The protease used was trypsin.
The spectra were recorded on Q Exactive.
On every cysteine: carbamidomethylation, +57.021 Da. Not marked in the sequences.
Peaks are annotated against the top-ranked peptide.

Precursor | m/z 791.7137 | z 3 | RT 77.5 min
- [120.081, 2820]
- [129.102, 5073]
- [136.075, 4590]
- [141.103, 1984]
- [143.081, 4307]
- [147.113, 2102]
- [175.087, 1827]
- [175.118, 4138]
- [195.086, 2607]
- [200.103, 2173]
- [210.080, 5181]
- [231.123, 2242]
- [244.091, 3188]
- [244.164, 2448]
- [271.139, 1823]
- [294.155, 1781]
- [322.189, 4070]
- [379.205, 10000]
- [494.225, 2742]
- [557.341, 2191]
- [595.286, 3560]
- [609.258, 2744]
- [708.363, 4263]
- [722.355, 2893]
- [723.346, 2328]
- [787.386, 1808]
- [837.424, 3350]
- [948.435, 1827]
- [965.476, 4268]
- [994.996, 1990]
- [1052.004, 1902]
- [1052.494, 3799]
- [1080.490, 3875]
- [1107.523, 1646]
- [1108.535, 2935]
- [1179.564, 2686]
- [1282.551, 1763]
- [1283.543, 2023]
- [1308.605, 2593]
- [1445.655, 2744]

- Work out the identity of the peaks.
  y1 = 175.118, y2 = 322.189, y3 = 379.205, y5 = 595.286, y6 = 708.363, y7 = 837.424, y8 = 965.476, y9 = 1080.490, y10 = 1179.564, y11 = 1308.605, y12 = 1445.655, y12++ = 723.346, y13++ = 787.386, y18++ = 1052.004, b2 = 143.081, b3 = 271.139, y8-NH3 = 948.435, y19-NH3++ = 1107.523, internal-AQ = 200.103, internal-QD = 244.091, imm F = 120.081

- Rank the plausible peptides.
  1) AAQDSDLVKHEVDQELTDGFR (99%)

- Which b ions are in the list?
  b2 and b3.

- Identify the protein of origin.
  Torsin-1A-interacting protein 1 (Tor1aip1, Q5PQX1), residues 450 to 470.

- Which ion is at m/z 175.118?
  m/z 175.118 represents y1, namely the last residue (R), charge 1+.

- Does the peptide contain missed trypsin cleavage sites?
  Count: 1. Location: after K9.